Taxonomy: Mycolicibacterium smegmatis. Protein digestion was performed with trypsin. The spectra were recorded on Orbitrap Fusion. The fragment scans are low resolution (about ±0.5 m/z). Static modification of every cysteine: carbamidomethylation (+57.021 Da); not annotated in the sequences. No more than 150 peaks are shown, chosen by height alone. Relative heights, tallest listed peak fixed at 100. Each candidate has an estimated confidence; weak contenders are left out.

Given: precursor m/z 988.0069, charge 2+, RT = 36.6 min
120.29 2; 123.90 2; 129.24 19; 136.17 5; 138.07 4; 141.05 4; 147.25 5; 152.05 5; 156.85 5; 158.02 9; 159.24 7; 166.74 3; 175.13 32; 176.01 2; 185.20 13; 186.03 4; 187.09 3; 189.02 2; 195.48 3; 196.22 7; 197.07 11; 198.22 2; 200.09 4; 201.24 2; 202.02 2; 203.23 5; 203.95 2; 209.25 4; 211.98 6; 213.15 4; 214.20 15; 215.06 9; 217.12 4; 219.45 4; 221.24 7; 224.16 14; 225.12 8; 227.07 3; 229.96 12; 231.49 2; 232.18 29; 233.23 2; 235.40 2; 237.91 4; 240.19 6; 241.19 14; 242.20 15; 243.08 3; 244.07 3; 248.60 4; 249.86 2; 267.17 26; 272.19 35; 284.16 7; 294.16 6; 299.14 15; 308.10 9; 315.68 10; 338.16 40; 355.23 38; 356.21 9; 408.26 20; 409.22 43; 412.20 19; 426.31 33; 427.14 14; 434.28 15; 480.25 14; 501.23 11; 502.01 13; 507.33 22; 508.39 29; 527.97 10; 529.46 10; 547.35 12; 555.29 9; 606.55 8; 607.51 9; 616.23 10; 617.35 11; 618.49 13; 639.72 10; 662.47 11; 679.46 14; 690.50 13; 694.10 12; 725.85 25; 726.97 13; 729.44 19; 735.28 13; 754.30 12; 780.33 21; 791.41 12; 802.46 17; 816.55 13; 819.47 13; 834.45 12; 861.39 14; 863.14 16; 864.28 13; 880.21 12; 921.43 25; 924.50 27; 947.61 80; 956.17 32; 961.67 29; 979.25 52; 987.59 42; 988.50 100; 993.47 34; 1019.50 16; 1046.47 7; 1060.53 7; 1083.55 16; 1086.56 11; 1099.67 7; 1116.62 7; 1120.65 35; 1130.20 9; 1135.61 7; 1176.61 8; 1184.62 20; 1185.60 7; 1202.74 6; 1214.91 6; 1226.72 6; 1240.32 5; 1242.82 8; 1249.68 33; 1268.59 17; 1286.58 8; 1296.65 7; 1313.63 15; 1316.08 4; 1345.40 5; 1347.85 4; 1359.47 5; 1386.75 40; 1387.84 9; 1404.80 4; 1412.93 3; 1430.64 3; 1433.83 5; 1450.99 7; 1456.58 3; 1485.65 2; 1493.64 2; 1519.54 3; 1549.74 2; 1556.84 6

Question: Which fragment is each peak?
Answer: y1 at 175.13 | a2 at 214.20 | b2-18 at 224.16 | b2 at 242.20 | y2 at 272.19 | b3-17 at 338.16 | b3 at 355.23 | b3+i at 356.21 | b4-18 at 408.26 | y3 at 409.22 | b4 at 426.31 | b5-18 at 507.33 | y4 at 508.39 | y5 at 607.51 | b6 at 662.47 | y12^2 at 725.85 | y6 at 754.30 | b7 at 791.41 | p-18^2 at 979.25 | y9 at 1083.55 | y10 at 1184.62 | y10+i at 1185.60 | y11-17 at 1296.65 | y11 at 1313.63

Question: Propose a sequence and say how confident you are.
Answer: QLLAVHETAEEM(+15.99)VVHPR (99%)

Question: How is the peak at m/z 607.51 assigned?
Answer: At m/z 607.51 the ion is y5, which denotes the last 5 residues (VVHPR), charge 1+.

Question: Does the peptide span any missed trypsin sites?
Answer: Count: 0.

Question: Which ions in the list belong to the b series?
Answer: b2, b3, b4, b6 and b7.

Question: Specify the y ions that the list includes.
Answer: y1, y2, y3, y4, y5, y6, y9, y10, y11 and y12.